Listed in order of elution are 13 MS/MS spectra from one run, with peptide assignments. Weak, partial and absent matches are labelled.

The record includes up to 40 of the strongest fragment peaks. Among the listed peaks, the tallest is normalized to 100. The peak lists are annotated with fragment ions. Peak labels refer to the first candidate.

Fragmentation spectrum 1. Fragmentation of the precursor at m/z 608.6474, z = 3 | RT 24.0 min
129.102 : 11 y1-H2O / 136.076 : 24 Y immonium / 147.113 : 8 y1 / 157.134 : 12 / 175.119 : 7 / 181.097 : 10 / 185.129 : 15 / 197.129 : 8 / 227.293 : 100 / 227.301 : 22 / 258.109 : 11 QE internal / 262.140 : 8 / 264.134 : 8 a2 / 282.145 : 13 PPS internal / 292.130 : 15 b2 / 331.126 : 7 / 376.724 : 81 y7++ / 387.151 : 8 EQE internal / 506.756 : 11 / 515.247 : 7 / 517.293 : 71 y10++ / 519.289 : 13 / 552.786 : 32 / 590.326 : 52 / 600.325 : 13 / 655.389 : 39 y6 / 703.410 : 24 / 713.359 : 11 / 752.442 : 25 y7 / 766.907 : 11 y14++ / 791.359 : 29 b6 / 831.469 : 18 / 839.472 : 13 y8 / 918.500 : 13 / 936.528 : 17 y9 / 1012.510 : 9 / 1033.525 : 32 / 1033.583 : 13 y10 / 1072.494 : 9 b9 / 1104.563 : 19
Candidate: YQEQELPPSPPSAPRK
Chance of being right: 90%
Alternative assignments: none
Mass error: -0.5 ppm

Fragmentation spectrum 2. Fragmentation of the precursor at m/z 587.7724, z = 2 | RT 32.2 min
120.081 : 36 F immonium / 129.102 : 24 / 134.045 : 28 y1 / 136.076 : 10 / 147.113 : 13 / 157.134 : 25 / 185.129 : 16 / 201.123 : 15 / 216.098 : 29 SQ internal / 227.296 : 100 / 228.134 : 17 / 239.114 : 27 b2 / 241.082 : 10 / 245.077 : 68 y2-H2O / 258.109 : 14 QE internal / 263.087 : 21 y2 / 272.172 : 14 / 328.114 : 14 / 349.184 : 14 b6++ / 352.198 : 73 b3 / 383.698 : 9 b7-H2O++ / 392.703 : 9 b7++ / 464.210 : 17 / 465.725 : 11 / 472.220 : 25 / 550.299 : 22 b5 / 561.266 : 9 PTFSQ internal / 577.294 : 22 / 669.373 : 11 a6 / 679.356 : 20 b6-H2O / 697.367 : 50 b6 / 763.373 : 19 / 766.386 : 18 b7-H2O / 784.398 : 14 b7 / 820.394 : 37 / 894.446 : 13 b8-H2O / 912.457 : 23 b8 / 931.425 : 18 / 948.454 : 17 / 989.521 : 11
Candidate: THLPTFSQED
Chance of being right: 99%
Alternative assignments: none
Mass error: +0.0 ppm
Looks chimeric with: INQGWLDSSR, charge 2, m/z 588.29; its peaks: 228.134 b2 | 464.210 y4 | 577.294 y5 | 763.373 y6 | 820.394 y7 | 948.454 y8

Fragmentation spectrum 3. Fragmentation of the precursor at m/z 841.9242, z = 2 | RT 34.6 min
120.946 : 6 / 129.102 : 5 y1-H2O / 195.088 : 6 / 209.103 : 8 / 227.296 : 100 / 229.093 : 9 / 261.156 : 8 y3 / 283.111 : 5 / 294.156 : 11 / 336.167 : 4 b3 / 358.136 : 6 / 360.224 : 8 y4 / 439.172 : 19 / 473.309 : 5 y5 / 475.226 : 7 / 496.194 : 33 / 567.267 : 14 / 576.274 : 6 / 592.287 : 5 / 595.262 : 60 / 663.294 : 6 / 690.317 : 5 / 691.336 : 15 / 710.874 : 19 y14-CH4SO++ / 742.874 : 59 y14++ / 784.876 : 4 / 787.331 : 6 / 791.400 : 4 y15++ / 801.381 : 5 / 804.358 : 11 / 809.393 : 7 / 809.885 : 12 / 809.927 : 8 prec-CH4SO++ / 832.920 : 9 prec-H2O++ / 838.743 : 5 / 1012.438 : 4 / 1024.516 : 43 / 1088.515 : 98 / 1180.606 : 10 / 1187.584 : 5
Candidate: TPHAEDM(+15.99)AELVIVGGK
Chance of being right: 90%
Alternative assignments: none
Mass error: -0.4 ppm

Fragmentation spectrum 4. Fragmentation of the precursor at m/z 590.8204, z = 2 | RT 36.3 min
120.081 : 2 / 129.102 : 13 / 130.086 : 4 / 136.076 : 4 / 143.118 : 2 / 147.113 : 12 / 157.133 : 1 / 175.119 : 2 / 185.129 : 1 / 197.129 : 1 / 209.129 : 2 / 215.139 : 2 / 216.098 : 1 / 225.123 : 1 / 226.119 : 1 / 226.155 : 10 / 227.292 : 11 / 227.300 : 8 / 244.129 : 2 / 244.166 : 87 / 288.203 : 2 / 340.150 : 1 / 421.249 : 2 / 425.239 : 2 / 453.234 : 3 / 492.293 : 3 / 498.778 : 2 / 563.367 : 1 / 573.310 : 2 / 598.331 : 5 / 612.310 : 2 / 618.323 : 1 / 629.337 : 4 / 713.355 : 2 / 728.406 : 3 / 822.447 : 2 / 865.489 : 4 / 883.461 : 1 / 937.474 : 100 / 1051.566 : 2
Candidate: unknown

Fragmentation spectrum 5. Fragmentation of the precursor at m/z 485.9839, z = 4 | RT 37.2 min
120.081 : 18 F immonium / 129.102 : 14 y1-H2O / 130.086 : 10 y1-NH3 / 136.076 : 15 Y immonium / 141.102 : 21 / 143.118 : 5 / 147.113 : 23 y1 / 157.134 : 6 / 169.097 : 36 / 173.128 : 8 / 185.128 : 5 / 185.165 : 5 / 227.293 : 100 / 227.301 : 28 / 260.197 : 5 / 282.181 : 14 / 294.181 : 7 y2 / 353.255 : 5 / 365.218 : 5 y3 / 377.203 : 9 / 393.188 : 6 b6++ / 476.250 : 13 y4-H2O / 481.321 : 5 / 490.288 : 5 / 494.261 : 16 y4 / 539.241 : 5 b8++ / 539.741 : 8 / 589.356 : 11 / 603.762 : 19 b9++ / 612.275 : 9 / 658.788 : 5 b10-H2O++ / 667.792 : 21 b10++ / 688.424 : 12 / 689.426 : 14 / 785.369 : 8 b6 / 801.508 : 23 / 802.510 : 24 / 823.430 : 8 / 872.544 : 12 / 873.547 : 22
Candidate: NFRTEHYEEQIEAFK
Chance of being right: 99%
Alternative assignments: none
Mass error: +0.0 ppm

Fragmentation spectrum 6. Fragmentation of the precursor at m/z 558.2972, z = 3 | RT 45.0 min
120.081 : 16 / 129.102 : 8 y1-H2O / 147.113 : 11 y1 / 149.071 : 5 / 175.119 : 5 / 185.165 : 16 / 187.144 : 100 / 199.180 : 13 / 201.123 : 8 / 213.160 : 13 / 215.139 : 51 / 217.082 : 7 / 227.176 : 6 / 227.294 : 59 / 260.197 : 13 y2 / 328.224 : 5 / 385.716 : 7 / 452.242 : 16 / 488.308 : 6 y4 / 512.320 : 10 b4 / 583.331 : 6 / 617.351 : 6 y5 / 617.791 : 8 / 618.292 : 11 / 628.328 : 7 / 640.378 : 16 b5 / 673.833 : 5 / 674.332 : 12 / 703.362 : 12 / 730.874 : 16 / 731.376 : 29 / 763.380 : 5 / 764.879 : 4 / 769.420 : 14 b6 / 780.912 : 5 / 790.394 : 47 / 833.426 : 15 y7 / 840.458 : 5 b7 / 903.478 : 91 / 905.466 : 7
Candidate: LRELQEATDELDLK
Chance of being right: 90%
Alternative assignments: none
Mass error: +1.1 ppm

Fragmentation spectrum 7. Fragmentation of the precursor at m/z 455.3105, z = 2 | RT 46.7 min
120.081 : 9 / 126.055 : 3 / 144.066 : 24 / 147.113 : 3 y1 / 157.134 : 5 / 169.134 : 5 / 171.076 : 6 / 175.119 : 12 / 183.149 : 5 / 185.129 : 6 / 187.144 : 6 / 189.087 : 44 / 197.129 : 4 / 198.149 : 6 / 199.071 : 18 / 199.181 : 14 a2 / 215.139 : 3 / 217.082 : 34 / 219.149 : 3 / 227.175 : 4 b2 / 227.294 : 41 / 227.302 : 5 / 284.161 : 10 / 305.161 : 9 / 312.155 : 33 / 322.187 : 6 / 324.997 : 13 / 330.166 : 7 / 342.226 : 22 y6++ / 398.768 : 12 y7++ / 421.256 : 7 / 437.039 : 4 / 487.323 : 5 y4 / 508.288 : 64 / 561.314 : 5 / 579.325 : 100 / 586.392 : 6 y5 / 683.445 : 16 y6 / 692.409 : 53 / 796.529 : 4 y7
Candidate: LIPVLQVK
Chance of being right: 90%
Alternative assignments: none
Mass error: +0.6 ppm
Looks chimeric with: DTLASVFR, charge 2, m/z 454.75; its peaks: 175.119 y1 | 217.082 b2 | 322.187 y2 | 330.166 b3 | 421.256 y3 | 508.288 y4 | 579.325 y5 | 692.409 y6

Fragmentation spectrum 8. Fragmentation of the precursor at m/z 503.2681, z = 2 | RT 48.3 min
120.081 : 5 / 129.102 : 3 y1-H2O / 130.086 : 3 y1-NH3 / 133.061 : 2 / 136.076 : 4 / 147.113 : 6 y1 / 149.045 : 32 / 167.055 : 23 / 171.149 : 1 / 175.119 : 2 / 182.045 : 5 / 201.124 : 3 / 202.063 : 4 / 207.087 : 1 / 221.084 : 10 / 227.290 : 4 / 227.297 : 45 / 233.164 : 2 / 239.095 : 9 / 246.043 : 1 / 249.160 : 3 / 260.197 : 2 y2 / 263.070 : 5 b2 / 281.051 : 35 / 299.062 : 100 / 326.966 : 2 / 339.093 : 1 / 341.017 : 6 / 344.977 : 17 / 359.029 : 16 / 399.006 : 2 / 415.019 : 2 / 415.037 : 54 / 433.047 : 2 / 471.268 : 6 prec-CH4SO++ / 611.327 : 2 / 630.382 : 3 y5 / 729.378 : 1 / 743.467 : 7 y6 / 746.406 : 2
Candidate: DM(+15.99)LEQLLK
Chance of being right: 90%
Alternative assignments: none
Mass error: +0.4 ppm

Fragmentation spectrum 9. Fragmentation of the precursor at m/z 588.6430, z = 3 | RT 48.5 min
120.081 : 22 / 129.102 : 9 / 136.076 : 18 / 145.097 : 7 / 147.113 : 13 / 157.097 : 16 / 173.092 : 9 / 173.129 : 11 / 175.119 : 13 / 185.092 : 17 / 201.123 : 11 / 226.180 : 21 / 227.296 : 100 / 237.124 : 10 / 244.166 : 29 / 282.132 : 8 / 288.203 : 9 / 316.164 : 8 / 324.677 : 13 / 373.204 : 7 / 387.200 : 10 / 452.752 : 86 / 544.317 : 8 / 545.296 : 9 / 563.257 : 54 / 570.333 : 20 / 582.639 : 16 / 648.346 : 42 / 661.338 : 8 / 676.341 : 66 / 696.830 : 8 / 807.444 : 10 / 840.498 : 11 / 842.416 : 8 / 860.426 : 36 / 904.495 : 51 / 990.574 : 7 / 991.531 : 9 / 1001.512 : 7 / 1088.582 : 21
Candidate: no confident match

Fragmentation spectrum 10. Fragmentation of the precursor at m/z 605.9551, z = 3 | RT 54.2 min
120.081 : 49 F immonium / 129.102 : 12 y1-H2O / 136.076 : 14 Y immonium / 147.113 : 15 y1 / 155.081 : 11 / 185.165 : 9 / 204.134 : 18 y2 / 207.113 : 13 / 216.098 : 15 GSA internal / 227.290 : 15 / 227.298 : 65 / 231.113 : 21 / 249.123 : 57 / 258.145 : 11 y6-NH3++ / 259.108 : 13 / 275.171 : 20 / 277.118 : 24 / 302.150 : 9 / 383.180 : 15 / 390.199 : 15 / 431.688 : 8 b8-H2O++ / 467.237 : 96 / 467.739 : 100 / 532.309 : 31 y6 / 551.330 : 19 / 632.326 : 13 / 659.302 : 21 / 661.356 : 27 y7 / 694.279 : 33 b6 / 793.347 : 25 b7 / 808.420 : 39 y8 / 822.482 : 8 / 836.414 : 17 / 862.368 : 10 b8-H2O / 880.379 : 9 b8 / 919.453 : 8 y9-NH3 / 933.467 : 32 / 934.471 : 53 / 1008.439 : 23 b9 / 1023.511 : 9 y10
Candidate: DSGRDYVSQFEGSALGK
Chance of being right: 98%
Alternative assignments: none
Mass error: -0.0 ppm

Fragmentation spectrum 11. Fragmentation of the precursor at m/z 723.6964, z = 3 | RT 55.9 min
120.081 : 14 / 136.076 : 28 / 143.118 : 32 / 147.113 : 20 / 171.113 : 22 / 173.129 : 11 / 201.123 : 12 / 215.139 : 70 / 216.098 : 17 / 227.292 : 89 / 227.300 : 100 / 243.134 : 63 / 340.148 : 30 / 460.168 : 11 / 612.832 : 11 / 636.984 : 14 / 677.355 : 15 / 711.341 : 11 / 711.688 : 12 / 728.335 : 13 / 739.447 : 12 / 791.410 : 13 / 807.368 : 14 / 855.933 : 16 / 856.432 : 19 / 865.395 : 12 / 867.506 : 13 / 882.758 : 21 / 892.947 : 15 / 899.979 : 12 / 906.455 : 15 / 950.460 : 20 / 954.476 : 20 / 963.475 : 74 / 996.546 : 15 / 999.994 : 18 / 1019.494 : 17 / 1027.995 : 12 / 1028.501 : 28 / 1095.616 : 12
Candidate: not identified

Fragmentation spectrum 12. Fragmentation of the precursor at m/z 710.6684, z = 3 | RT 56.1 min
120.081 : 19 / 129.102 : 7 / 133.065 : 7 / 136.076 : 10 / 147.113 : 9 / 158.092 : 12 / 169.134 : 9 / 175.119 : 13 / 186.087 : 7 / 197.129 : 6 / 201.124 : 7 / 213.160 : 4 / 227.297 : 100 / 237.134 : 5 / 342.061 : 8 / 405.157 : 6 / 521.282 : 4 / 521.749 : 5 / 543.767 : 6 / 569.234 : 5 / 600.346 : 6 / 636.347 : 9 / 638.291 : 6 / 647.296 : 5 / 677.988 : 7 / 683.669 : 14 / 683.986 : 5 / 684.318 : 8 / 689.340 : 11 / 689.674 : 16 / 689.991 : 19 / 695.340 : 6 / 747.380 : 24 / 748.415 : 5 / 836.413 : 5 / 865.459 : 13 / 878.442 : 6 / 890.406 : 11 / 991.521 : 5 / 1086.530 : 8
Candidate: unknown

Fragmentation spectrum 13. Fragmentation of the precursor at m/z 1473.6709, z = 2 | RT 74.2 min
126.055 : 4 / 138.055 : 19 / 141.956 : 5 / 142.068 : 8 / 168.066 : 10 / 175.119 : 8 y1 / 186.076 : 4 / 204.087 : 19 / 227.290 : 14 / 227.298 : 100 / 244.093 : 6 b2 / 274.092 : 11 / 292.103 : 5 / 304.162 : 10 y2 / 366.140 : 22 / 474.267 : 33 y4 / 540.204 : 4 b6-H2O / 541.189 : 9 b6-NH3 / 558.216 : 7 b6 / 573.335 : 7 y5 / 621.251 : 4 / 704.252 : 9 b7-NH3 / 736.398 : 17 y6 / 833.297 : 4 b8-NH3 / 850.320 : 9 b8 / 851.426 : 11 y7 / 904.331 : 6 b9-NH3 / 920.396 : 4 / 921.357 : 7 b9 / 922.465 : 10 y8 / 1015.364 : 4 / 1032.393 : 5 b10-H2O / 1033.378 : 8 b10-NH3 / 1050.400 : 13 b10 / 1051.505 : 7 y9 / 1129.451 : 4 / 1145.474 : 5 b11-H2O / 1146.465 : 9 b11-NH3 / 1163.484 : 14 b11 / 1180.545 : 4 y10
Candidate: NEGEGAYEAELFVM(+15.99)IPEEADYVGIER
Chance of being right: 99%
Alternative assignments: none
Mass error: -0.1 ppm

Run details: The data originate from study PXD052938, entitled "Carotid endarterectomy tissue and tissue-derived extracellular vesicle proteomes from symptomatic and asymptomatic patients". Origin (species): Homo sapiens. Digestion protease: trypsin. How were the spectra acquired? On Orbitrap Exploris 480, using HCD.